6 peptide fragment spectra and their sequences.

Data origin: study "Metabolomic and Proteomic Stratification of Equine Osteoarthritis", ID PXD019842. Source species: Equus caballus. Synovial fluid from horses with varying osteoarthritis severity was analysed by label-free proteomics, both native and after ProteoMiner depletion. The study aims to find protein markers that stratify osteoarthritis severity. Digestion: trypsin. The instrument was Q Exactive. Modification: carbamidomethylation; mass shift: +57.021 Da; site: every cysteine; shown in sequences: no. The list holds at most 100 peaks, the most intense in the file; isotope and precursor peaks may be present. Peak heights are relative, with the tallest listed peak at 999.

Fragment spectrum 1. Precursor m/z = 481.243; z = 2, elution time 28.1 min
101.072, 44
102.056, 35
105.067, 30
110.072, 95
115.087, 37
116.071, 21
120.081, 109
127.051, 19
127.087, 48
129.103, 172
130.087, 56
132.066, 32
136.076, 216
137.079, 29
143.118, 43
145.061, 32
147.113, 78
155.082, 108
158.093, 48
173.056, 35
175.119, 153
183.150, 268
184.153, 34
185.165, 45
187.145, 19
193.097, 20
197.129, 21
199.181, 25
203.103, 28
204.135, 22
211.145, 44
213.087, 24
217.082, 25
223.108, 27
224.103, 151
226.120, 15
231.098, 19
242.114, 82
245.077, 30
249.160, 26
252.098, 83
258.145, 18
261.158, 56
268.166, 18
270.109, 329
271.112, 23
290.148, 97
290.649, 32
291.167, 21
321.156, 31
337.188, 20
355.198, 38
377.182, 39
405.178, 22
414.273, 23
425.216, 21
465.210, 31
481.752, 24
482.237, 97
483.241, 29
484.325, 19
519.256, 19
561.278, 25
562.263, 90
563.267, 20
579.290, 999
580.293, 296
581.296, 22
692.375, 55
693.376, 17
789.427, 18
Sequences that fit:
#1 DGPLPGSYR, 99%
Elemental formula: C42H64N12O14
Annotated peaks:
  127.087 internal GP-CO
  136.076 immonium Y
  137.079 immonium Y M+1
  145.061 a2
  155.082 internal GP
  158.093 y1-NH3
  173.056 b2
  175.119 y1
  183.150 internal PL-CO
  184.153 internal PL-CO M+1
  211.145 internal PL
  242.114 a3
  252.098 b3-H2O
  268.166 internal GPL
  270.109 b3
  271.112 b3 M+1
  290.148 y5++
  290.649 y5++ M+1
  321.156 y2-NH3
  355.198 internal LPGS
  405.178 internal PGSY
  425.216 y3
  465.210 y4-NH3
  519.256 b6-H2O
  561.278 y5-H2O
  562.263 y5-NH3
  563.267 y5-NH3 M+1
  579.290 y5
  580.293 y5 M+1
  581.296 y5 M+2
  692.375 y6
  693.376 y6 M+1
  789.427 y7

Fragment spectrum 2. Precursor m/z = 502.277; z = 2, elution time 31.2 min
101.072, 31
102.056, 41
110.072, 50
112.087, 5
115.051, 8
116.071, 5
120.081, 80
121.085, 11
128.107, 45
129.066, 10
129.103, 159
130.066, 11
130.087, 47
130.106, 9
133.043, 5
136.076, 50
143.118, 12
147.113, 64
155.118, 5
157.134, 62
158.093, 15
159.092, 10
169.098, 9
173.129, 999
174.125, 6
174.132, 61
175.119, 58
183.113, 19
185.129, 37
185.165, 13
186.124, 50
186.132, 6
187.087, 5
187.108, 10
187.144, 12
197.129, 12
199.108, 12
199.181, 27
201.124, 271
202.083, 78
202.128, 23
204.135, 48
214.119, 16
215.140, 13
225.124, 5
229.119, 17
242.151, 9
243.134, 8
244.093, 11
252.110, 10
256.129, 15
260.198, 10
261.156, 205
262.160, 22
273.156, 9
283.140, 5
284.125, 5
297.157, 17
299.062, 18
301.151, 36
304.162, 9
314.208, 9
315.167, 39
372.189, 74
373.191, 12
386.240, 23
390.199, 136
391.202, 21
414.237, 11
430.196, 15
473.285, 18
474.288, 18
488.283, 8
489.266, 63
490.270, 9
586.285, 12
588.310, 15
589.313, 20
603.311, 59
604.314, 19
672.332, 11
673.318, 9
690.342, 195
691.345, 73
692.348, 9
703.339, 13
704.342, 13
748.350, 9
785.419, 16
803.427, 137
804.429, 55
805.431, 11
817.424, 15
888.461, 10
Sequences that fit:
#1 SLLSNVEGGK, 99%
Elemental formula: C42H74N12O16
Annotated peaks:
  102.056 immonium E
  115.051 internal GG
  129.103 y1-H2O
  130.087 y1-NH3
  130.106 y1-H2O M+1
  147.113 y1
  173.129 a2
  174.132 a2 M+1
  183.113 b2-H2O
  186.124 y2-H2O
  187.108 y2-NH3
  201.124 b2
  202.083 internal SN
  202.128 b2 M+1
  204.135 y2
  214.119 internal NV
  229.119 internal VE
  244.093 internal EGG
  261.156 y3
  262.160 y3 M+1
  283.140 internal SNV-H2O
  297.157 internal LSN-H2O
  301.151 internal SNV
  314.208 b3
  315.167 internal LSN
  372.189 y4-H2O
  373.191 y4-H2O M+1
  390.199 y4
  391.202 y4 M+1
  414.237 internal LSNV
  430.196 internal SNVE
  489.266 y5
  490.270 y5 M+1
  586.285 y6-NH3
  603.311 y6
  604.314 y6 M+1
  672.332 y7-H2O
  673.318 y7-NH3
  690.342 y7
  691.345 y7 M+1
  692.348 y7 M+2
  785.419 y8-H2O
  803.427 y8
  804.429 y8 M+1
  805.431 y8 M+2

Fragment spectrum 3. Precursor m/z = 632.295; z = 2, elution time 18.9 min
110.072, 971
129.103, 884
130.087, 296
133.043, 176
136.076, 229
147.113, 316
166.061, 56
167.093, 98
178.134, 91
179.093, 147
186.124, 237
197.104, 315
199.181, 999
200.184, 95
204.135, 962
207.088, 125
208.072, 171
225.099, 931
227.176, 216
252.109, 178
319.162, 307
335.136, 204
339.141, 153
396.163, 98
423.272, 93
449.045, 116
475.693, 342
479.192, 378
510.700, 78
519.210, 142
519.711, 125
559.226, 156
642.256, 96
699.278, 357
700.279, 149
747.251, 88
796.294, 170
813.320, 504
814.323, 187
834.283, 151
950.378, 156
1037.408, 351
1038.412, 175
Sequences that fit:
#1 LISHNGYCDGK, 99%
Elemental formula: C53H82N16O18S
Annotated peaks:
  110.072 immonium H
  129.103 y1-H2O
  130.087 y1-NH3
  133.043 immonium C(cam)
  136.076 immonium Y
  147.113 y1
  186.124 y2-H2O
  197.104 internal SH-CO
  199.181 a2
  200.184 a2 M+1
  204.135 y2
  207.088 internal SH-H2O
  225.099 internal SH
  227.176 b2
  252.109 internal HN
  319.162 y3
  335.136 internal NGY
  339.141 internal SHN
  396.163 internal SHNG
  475.693 y8++
  479.192 y4
  510.700 y9-NH3++
  519.210 y9++
  519.711 y9++ M+1
  642.256 y5
  699.278 y6
  700.279 y6 M+1
  796.294 y7-NH3
  813.320 y7
  814.323 y7 M+1
  950.378 y8
  1037.408 y9
  1038.412 y9 M+1

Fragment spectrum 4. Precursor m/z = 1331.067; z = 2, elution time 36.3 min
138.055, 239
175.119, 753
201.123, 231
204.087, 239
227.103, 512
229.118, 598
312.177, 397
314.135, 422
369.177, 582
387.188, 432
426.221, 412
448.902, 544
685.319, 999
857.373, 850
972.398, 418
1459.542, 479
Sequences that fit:
#1 DLTGFPESLNQNEEDDGDCVNHR, 90%
Elemental formula: C107H161N33O45S
Annotated peaks:
  175.119 y1
  201.123 a2
  227.103 internal PE
  229.118 b2
  312.177 y2
  314.135 internal PES
  369.177 b4-H2O
  387.188 b4
  426.221 y3
  685.319 y5
  857.373 y7
  972.398 y8
  1459.542 y12

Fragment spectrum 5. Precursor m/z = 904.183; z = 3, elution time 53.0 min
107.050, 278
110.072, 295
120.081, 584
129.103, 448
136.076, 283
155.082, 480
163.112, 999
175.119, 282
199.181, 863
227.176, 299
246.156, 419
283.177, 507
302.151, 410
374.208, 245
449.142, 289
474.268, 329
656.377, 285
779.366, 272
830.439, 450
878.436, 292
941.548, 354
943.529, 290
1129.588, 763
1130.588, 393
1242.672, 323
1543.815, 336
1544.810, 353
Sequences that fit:
#1 IIPGKPYILTAPGFLGEIQLDVEAR, 90%
Elemental formula: C127H204N30O35
Annotated peaks:
  120.081 immonium F
  136.076 immonium Y
  155.082 internal PG
  175.119 y1
  199.181 a2
  227.176 b2
  246.156 y2
  283.177 internal PGK
  302.151 internal PGF
  374.208 internal PYI
  474.268 y4
  656.377 internal PGKPYI
  830.439 y7
  943.529 y8
  1129.588 y10
  1130.588 y10 M+1
  1242.672 y11
  1543.815 y14
  1544.810 y14 M+1

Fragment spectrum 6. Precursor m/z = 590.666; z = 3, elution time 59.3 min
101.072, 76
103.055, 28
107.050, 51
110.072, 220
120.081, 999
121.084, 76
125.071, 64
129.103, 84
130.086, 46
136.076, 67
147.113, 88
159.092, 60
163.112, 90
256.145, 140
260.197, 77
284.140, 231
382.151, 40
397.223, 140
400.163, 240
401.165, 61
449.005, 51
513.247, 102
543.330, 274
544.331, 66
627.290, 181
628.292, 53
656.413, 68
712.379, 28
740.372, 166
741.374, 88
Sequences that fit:
#1 DFHINLFQVLPWLK, 99%
Elemental formula: C88H128N20O19
Annotated peaks:
  101.072 immonium Q
  110.072 immonium H
  120.081 immonium F
  121.084 immonium F M+1
  129.103 y1-H2O
  130.086 y1-NH3
  147.113 y1
  159.092 immonium W
  256.145 internal PW-CO
  260.197 y2
  284.140 internal PW
  382.151 b3-H2O
  397.223 internal LPW
  400.163 b3
  401.165 b3 M+1
  513.247 b4
  543.330 y4
  544.331 y4 M+1
  627.290 b5
  628.292 b5 M+1
  656.413 y5
  712.379 a6
  740.372 b6
  741.374 b6 M+1